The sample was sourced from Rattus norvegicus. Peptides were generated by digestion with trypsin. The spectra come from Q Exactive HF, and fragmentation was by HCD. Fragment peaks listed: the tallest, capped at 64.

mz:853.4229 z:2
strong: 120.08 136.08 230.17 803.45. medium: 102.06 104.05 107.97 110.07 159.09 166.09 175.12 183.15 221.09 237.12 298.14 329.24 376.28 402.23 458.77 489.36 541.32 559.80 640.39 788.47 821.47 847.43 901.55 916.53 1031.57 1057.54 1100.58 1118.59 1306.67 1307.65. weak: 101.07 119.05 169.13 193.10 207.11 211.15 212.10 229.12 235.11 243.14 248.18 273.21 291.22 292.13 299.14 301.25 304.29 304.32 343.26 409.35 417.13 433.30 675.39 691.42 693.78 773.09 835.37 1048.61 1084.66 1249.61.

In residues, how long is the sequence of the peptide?
The peptide has 13 residues.

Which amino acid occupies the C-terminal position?
F, that is, phenylalanine.

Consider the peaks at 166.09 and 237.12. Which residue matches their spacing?
The gap comes to 71.03. The residue that fits is alanine (A), residue mass 71.04.

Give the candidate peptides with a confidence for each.
(tmt)-VPDVYIDSMGYAF [99%]

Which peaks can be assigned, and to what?
166.09 is y1 +F, 237.12 is y2 +A, 329.24 is b1 +(tmt)-V, 541.32 is b3 +PD, 640.39 is b4 +V, 803.45 is b5 +Y, 916.53 is b6 +I, 1031.57 is b7 +D, 1118.59 is b8 +S, 1306.67 is b10 +MG, 1100.58 is b8-H2O, 301.25 is a1, 193.10 is int(GY-CO), 207.11 is int(YA-CO), 221.09 is int(GY), 229.12 is int(ID), 235.11 is int(YA), 292.13 is int(GYA), 104.05 is Imm-M, 120.08 is Imm-F, 136.08 is Imm-Y, 230.17 is cleaved tag

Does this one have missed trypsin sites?
None present.

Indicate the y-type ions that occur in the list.
y1 and y2.

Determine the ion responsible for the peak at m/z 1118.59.
The identity of the m/z 1118.59 peak is b8: the first 8 residues (VPDVYIDS), charge 1+.